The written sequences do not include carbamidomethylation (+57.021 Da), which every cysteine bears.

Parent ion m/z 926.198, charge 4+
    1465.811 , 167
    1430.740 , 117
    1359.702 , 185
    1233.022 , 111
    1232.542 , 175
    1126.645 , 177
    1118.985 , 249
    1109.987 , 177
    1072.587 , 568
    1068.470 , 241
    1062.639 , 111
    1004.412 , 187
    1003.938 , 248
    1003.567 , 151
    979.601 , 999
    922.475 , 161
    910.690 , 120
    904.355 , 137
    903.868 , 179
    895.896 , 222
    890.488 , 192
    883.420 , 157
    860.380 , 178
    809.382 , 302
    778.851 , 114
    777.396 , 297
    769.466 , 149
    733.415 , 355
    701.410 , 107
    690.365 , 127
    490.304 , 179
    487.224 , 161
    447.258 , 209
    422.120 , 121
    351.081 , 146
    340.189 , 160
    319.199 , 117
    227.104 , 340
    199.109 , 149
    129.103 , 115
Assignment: KPEDIGAGDQGHM(+15.99)FGYATDETPELM(+15.99)PLTHVLATK
P(correct): 0.90
Bond coverage: 11 of 33; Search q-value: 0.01; Protein's organism: Arabidopsis thaliana; Residues the ladder does not order: K1-D9, Q10-G15, T18-D19, P22-L24, P26-L27, T28-L31, A32-K34
Labelled peaks: 979.601 y9+ | 733.415 y13++ | 227.104 b4-NH3++ | 1118.985 b21++ | 1003.938 b19++ | 1068.470 b20++ | 895.896 b17++ | 490.304 y9++ | 860.380 b16++ | 1126.645 y10+ | 1109.987 b21-H2O++ | 1465.811 y13+ | 487.224 int. PELM(+15.99) | 340.189 int. PEL | 883.420 b9+ | 199.109 int. TP | 769.466 y7+ | 319.199 y3+ | 129.103 y1-H2O+ | 778.851 b15++ | 1062.639 y10-CH4SO+ | 701.410 y13-CH4SO++

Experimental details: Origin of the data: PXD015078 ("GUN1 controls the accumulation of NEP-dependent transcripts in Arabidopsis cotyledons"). Sample organism: Arabidopsis thaliana. Conditions of this sample: strain: Col-0; genotype: wild type; material: seedlings (cotyledons); treatment: lincomycin; time: 6 days after sowing; extract: soluble protein fraction. Digestion of the proteins employed trypsin. Note that the instrument was Q Exactive.